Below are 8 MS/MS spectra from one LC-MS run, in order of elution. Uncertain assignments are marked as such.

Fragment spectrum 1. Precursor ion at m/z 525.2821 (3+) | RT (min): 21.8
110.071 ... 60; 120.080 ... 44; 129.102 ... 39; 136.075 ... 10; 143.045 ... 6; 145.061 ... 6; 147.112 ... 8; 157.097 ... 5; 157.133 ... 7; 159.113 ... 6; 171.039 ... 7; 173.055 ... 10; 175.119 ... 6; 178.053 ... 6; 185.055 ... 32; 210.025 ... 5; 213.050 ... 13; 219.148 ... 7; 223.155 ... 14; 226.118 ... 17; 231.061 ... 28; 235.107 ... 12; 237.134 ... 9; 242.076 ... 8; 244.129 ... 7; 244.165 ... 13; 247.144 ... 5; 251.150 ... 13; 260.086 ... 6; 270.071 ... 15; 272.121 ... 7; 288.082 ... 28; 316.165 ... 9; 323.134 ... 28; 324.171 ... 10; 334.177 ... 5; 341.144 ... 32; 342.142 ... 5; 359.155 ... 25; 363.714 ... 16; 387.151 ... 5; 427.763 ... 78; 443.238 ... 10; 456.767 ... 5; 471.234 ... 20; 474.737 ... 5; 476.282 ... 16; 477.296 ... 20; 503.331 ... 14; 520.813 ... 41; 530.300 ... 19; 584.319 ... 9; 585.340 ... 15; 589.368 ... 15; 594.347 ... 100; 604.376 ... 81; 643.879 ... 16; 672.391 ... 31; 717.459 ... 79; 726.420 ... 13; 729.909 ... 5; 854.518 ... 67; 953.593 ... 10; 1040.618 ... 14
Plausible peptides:
#1 DN[Deamidated]GVFSVHITSLRK | firm
Assigned peaks: 110.071 (imm(H)), 120.080 (imm(F)), 129.102 (y1-H2O+), 145.061 (internal N[Deamidated]G-CO), 147.112 (y1+), 157.097 (internal GV), 173.055 (internal N[Deamidated]G), 213.050 (b2-H2O+), 219.148 (internal VF-CO), 223.155 (internal HI-CO), 231.061 (b2+), 235.107 (internal FS), 237.134 (internal VH), 247.144 (internal VF), 251.150 (internal HI), 260.086 (a3+), 270.071 (b3-H2O+), 272.121 (internal N[Deamidated]GV), 288.082 (b3+), 316.165 (internal VFS-H2O), 334.177 (internal VFS), 359.155 (a4+), 387.151 (b4+), 427.763 (y7++), 471.234 (internal FSVH), 477.296 (y8++), 503.331 (y4+), 520.813 (y9++), 585.340 (y10-H2O++), 594.347 (y10++), 604.376 (y5+), 643.879 (y11++), 672.391 (y12++), 717.459 (y6+), 729.909 (y13++), 854.518 (y7+), 953.593 (y8+), 1040.618 (y9+)

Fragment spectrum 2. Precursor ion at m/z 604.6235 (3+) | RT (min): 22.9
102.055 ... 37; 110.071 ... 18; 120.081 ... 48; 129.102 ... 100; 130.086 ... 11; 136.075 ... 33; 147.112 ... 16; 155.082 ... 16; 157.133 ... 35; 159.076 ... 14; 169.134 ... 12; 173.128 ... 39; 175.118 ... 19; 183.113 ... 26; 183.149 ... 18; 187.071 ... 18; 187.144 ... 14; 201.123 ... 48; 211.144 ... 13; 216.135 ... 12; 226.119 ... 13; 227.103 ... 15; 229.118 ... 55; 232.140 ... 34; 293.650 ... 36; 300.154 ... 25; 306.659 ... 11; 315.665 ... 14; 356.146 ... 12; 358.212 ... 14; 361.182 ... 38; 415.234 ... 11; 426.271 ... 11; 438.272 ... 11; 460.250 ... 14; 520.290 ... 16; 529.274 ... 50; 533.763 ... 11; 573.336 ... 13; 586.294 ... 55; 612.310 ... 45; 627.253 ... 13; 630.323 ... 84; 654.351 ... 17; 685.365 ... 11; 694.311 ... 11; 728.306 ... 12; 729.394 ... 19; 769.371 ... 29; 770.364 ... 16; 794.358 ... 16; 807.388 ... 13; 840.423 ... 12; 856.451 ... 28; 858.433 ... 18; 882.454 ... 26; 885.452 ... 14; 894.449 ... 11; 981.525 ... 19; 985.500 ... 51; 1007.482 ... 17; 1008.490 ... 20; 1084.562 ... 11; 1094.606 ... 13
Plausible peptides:
#1 KSPIFGPEEVTS[Phospho]VEGR | firm
Assigned peaks: 102.055 (imm(E)), 120.081 (imm(F)), 175.118 (y1+), 216.135 (b2+), 232.140 (y2+), 315.665 (y6-H3PO4++), 356.146 (y6-NH3++), 358.212 (internal PIF), 361.182 (y3+), 415.234 (internal PIFG), 426.271 (b4+), 460.250 (y4+), 529.274 (y5-H3PO4+), 573.336 (b5+), 627.253 (y5+), 630.323 (y6-H3PO4+), 728.306 (y6+), 729.394 (y7-H3PO4+), 856.451 (b8+), 858.433 (y8-H3PO4+), 985.500 (b9+), 1084.562 (b10+)

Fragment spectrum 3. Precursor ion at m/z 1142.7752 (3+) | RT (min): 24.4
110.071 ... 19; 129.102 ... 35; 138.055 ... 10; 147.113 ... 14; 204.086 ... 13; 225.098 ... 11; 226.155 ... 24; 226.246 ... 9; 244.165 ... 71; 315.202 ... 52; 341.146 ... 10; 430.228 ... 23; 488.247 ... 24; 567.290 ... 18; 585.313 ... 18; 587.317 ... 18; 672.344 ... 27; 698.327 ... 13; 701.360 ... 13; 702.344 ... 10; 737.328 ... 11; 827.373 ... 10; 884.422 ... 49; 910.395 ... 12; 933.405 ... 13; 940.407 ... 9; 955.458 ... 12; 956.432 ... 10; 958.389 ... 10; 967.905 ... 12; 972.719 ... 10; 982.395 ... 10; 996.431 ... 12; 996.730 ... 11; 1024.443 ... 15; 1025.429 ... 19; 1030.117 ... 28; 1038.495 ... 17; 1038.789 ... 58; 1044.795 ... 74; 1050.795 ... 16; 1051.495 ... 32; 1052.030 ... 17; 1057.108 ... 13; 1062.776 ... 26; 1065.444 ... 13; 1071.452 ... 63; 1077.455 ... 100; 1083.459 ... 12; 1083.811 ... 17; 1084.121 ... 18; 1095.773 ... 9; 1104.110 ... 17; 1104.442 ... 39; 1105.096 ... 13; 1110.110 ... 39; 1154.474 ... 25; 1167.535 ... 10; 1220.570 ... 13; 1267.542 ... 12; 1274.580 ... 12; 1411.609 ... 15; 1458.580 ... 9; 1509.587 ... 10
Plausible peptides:
#1 RSNVQSPDAT[Phospho]EEDFTS[Phospho]HIES[Phospho]EEMHDAPK | fair
#2 RSNVQSPDAT[Phospho]EEDFT[Phospho]SHIES[Phospho]EEMHDAPK | speculative
Too few site-determining ions to place the modification firmly.
Assigned peaks (top candidate): 110.071 (imm(H)), 129.102 (y1-H2O+), 147.113 (y1+), 226.155 (y2-H2O+), 244.165 (y2+), 315.202 (y3+), 430.228 (y4+), 567.290 (y5+), 585.313 (b5+), 672.344 (b6+), 698.327 (y6+), 827.373 (y7+), 884.422 (b8+), 955.458 (b9+), 982.395 (b17-H3PO4++), 1025.429 (y9-H3PO4+), 1038.495 (b10-H3PO4+), 1110.110 (parent-H3PO4+++), 1154.474 (y10-H3PO4+), 1167.535 (b11-H3PO4+), 1411.609 (b13-H3PO4+), 1509.587 (b13+)

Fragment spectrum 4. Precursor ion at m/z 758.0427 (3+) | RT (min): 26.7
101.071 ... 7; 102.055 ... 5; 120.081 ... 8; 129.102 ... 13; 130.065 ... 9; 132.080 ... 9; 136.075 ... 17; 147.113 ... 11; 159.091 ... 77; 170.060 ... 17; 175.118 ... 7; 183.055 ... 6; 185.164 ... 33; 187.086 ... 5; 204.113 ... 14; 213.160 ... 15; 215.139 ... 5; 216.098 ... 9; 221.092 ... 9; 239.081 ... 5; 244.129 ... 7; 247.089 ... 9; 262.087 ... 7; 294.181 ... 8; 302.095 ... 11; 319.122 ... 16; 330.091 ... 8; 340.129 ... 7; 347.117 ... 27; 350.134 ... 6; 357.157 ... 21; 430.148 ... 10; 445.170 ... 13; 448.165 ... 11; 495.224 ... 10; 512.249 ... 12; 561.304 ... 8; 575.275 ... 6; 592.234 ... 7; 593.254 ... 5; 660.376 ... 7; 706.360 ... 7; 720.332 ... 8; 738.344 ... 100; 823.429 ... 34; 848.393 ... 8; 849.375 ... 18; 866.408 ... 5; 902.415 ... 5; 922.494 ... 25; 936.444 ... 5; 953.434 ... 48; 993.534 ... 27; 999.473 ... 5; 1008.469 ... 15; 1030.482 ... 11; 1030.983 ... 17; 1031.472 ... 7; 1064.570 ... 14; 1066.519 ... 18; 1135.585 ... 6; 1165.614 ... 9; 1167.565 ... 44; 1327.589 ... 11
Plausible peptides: unassigned

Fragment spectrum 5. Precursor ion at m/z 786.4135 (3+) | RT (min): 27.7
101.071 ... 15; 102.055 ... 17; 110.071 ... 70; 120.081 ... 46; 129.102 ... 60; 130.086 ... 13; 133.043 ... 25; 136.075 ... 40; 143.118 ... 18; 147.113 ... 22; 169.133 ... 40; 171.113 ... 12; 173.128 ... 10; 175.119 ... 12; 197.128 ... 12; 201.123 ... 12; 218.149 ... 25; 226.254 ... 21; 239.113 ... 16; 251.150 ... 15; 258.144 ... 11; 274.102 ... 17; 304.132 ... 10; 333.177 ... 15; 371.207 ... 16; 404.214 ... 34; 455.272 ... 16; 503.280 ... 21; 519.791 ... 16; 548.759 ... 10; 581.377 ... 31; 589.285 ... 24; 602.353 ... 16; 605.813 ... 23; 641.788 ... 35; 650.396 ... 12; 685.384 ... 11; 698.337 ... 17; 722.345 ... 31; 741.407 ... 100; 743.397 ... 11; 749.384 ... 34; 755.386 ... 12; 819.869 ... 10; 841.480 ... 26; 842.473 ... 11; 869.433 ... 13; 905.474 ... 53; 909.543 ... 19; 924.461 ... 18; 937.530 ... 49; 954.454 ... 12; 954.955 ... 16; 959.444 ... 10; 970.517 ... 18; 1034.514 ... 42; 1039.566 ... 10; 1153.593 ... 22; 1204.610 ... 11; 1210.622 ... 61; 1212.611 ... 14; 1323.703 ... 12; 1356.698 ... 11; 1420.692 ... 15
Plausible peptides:
#1 KPLT[Formyl]IC[Carbamidomethyl]PVTDGLEGVM[Oxidation]VVADAK | fair
Assigned peaks: 102.055 (imm(E)), 129.102 (y1-H2O+), 130.086 (y1-NH3+), 133.043 (imm(C(cam))), 143.118 (internal GL-CO), 147.113 (y1+), 169.133 (internal PV-CO), 171.113 (internal GL), 197.128 (internal PV), 201.123 (y2-NH3+), 218.149 (y2+), 274.102 (internal TDG), 304.132 (internal GVM[Oxidation]), 333.177 (y3+), 371.207 (b6++), 404.214 (y4+), 503.280 (y5+), 519.791 (b9++), 581.377 (b5+), 602.353 (y6+), 605.813 (b11++), 685.384 (y7-CH4SO+), 741.407 (b6+), 749.384 (y7+), 755.386 (b14++), 841.480 (y9-CH4SO+), 869.433 (b16-H2O++), 905.474 (y9+), 937.530 (b8+), 970.517 (y10-CH4SO+), 1034.514 (y10+), 1153.593 (b10+), 1204.610 (y12+), 1210.622 (b11+), 1323.703 (b12+), 1356.698 (y14-CH4SO+), 1420.692 (y14+)

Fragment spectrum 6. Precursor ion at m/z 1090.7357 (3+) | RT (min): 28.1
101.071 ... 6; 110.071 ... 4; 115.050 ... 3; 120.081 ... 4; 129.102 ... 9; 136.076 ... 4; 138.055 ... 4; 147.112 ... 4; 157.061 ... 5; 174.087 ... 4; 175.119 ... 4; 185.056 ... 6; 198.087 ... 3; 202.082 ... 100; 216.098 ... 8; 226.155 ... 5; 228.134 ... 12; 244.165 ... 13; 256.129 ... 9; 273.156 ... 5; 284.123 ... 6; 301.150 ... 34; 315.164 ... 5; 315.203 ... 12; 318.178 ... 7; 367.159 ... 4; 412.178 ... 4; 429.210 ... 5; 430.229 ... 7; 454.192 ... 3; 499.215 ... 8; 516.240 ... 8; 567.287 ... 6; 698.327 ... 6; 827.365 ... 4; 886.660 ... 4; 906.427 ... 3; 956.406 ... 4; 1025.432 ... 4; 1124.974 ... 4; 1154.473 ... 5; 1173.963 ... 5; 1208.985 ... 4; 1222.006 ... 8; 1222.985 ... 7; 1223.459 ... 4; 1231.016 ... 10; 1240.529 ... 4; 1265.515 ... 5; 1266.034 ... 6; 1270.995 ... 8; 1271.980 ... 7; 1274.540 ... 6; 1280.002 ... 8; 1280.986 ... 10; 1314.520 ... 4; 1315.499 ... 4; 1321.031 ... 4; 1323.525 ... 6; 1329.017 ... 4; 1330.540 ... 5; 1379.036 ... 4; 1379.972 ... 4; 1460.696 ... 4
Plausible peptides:
#1 SNVQSPDATEEDFT[Phospho]S[Phospho]HIES[Phospho]EEMHDAPK | tentative
#2 SNVQSPDAT[Phospho]EEDFTS[Phospho]HIES[Phospho]EEMHDAPK | speculative
#3 SNVQSPDAT[Phospho]EEDFT[Phospho]SHIES[Phospho]EEMHDAPK | speculative
Too few site-determining ions to place the modification firmly.
Assigned peaks (top candidate): 101.071 (imm(Q)), 110.071 (imm(H)), 120.081 (imm(F)), 129.102 (y1-H2O+), 147.112 (y1+), 174.087 (a2+), 185.056 (b2-NH3+), 198.087 (internal QS-H2O), 202.082 (b2+), 216.098 (internal QS), 226.155 (y2-H2O+), 228.134 (internal VQ), 244.165 (y2+), 273.156 (a3+), 284.123 (b3-NH3+), 301.150 (b3+), 315.164 (internal VQS), 315.203 (y3+), 412.178 (b4-NH3+), 429.210 (b4+), 430.229 (y4+), 499.215 (b5-NH3+), 516.240 (b5+), 567.287 (y5+), 698.327 (y6+), 827.365 (y7+), 956.406 (y8+), 1025.432 (y9-H3PO4+), 1154.473 (y10-H3PO4+)

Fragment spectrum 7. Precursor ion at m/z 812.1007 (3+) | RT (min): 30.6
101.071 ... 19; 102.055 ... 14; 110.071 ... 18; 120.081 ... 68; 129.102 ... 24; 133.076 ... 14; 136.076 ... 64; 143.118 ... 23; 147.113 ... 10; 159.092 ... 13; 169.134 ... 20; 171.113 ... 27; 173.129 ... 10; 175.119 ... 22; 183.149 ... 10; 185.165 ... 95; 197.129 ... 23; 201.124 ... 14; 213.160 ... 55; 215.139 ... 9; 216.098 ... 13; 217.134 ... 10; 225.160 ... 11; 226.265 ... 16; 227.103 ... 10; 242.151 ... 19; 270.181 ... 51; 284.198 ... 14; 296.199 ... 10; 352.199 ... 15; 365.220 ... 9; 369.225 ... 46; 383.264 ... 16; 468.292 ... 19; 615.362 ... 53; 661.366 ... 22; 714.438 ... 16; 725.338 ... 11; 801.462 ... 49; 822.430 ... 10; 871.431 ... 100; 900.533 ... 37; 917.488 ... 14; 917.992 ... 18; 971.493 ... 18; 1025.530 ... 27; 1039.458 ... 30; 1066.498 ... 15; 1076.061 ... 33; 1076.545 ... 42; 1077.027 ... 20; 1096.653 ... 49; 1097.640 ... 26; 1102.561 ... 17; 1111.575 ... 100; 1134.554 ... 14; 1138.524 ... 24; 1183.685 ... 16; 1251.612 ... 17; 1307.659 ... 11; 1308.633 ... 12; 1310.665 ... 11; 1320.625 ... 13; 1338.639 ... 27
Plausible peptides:
#1 VIATSESEAEVLSPVVSVFVPPR plus a sodium ion in place of a proton (+21.982 Da), site not determined | good
Assigned peaks: 102.055 (imm(E)), 120.081 (imm(F)), 169.134 (internal PV-CO), 173.129 (internal LS-CO), 175.119 (y1+), 185.165 (a2+), 197.129 (internal PV), 201.124 (internal LS), 213.160 (b2+), 284.198 (b3+), 296.199 (internal PVV), 352.199 (y3-NH3+), 369.225 (y3+), 468.292 (y4+), 615.362 (y5+), 714.438 (y6+), 801.462 (y7+), 900.533 (y8+), 917.488 (y17++), 917.992 (y17++ isotope), 1025.530 (y19++), 1039.458 (b10+), 1076.061 (y20++), 1096.653 (y10+), 1102.561 (y21-H2O++), 1111.575 (y21++), 1138.524 (b11+), 1183.685 (y11+), 1251.612 (b12+), 1320.625 (b13-H2O+), 1338.639 (b13+)

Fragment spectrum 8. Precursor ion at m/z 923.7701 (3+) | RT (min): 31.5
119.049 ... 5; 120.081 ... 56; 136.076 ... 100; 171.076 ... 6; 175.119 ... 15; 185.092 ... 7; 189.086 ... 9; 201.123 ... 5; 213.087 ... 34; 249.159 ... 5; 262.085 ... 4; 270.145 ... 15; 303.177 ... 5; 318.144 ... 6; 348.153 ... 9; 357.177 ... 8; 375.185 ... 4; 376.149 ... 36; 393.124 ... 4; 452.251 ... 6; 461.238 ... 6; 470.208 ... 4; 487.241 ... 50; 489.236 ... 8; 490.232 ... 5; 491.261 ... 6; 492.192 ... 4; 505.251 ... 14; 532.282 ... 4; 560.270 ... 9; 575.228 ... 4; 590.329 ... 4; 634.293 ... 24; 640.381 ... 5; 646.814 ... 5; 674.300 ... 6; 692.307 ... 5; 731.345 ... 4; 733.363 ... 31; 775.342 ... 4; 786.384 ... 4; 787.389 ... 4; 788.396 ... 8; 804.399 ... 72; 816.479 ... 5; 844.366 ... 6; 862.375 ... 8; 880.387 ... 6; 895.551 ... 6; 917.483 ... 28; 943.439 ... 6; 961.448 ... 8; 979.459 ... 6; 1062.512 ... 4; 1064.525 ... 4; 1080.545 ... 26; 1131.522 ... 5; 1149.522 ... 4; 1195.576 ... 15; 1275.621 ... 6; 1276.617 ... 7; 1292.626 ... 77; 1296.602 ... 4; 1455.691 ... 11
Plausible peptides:
#1 STVSLTC[Carbamidomethyl]MVTSFYPDYIAVEW[Oxidation]QR | good
Assigned peaks: 120.081 (imm(F)), 136.076 (imm(Y)), 171.076 (b2-H2O+), 175.119 (y1+), 185.092 (internal PD-CO), 189.086 (b2+), 201.123 (internal TV), 213.087 (internal PD), 262.085 (internal TC[Carbamidomethyl]), 270.145 (b3-H2O+), 303.177 (y2+), 357.177 (b4-H2O+), 375.185 (b4+), 376.149 (internal YPD), 393.124 (internal TC[Carbamidomethyl]M), 487.241 (y3-H2O+), 489.236 (internal PDYI), 492.192 (internal TC[Carbamidomethyl]MV), 505.251 (y3+), 560.270 (internal PDYIA), 634.293 (y4+), 646.814 (y10++), 731.345 (b7-H2O+), 733.363 (y5+), 786.384 (y6-H2O+), 804.399 (y6+), 862.375 (b8-H2O+), 880.387 (b8+), 917.483 (y7+), 961.448 (b9-H2O+), 979.459 (b9+), 1080.545 (y8+), 1149.522 (b11-H2O+), 1195.576 (y9+), 1292.626 (y10+), 1296.602 (b12-H2O+), 1455.691 (y11+)

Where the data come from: Proteolysis: trypsin. Data were collected on Orbitrap Exploris 480.